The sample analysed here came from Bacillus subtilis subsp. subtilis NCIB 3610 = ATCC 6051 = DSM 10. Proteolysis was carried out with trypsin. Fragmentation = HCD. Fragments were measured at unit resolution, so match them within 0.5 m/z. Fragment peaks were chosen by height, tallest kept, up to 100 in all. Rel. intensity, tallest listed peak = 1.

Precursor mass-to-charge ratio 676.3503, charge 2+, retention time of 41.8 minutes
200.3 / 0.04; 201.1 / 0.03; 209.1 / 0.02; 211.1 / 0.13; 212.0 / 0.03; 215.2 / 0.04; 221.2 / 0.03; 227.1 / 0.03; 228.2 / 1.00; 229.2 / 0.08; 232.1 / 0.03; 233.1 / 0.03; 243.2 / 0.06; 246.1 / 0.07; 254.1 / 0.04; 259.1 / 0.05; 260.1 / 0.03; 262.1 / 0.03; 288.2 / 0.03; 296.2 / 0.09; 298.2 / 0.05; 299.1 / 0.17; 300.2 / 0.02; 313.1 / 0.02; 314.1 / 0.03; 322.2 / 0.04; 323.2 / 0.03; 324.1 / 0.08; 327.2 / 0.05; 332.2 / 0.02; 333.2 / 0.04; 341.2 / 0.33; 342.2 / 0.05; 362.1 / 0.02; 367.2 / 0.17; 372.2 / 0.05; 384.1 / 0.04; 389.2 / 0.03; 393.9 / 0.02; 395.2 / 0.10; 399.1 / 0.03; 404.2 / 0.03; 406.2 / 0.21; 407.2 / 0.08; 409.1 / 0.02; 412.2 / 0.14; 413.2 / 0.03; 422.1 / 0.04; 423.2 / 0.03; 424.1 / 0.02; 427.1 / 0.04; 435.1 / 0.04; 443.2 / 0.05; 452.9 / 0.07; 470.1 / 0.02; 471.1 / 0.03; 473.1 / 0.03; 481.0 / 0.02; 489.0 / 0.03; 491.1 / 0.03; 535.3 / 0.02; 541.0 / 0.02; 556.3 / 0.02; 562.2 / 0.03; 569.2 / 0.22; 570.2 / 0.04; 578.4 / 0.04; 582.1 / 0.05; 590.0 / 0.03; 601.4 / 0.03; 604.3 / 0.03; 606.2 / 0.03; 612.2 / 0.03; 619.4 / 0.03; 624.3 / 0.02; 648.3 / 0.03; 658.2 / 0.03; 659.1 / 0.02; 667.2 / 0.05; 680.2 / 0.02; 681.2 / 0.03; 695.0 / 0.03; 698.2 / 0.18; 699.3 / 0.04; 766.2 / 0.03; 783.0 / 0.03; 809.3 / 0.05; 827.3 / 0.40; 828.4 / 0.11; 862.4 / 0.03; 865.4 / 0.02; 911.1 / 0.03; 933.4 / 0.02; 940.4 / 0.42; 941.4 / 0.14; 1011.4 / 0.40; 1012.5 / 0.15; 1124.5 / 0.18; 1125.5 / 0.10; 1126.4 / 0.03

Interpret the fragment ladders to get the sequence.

Charge 2+ and m/z 676.3503 put the neutral mass of the precursor at 1350.686 Da.

y series read C-terminus first; origin at water plus a proton (19.018):
y2 246.1: +227.1 = a mass that would fit A + R, or K/Q + V, or L/I + N
y3 406.2: +160.1 = C(+57.02)
y4 569.2: +163.0 = Y
y5 698.2: +129.0 = E
y6 827.3: +129.1 = E
y7 940.4: +113.1 = L/I
y8 1011.4: +71.0 = A
y9 1124.5: +113.1 = L/I
The whole peptide (MH+) lies 227.2 above the last y ion, matching a mass that would fit A + R, or K/Q + V, or L/I + N

Beginning at a proton (1.007), read the b ions from the N-terminus:
b? 341.2: +340.2 = an unassigned stretch
b? 412.2: +71.0 = A

From these steps alone: [gap 227.2]LALEEYC[+57.0215][gap 227.1]. I and L are not distinguished.

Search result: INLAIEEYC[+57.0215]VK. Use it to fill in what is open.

227.2 Da is IN, whose residues add up to 227.127.
227.1 Da is VK, whose residues add up to 227.163.
Total: 1350.685 Da calculated, 1350.686 Da from the precursor.

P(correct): 99%
Annotation: 246.1 y2 | 406.2 y3 | 569.2 y4 | 698.2 y5 | 827.3 y6 | 940.4 y7 | 1011.4 y8 | 1124.5 y9 | 341.2 b3 | 412.2 b4 | 680.2 y5-H2O | 809.3 y6-H2O | 211.1 b2-NH3 | 324.1 b3-NH3 | 395.2 b4-NH3 | 313.1 a3 | 228.2 b2 or y2-H2O | 407.2 y3 isotope | 413.2 b4 isotope | 570.2 y4 isotope | 699.3 y5 isotope | 828.4 y6 isotope | 941.4 y7 isotope | 1012.5 y8 isotope | 1125.5 y9 isotope